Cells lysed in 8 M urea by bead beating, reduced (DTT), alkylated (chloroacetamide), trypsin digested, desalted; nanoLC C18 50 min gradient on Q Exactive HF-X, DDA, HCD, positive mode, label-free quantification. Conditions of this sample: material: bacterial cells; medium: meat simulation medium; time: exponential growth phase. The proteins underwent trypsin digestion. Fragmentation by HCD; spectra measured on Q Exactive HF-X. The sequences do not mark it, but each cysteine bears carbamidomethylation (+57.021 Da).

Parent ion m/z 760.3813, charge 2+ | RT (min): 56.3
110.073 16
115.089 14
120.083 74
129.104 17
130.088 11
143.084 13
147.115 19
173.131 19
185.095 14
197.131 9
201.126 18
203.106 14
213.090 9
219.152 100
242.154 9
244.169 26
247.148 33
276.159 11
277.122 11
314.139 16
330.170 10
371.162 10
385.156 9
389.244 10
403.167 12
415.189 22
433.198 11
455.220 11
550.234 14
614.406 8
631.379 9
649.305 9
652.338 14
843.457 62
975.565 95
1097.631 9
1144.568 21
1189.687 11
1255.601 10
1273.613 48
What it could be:
* VFEN(-17.03)GFPDELIEK (favoured)
Precursor neutral mass: 1518.748 Da
Assignments:
120.08: imm. F
129.10: y1-H2O
130.09: y1-NH3
147.12: y1
185.10: int. PD-CO
213.09: int. PD
219.15: a2
247.15: b2
276.16: y2
277.12: int. FE
389.24: y3
455.22: int. PDEL
631.38: y5
843.46: y7
1144.57: y10
1255.60: y11-H2O
1273.61: y11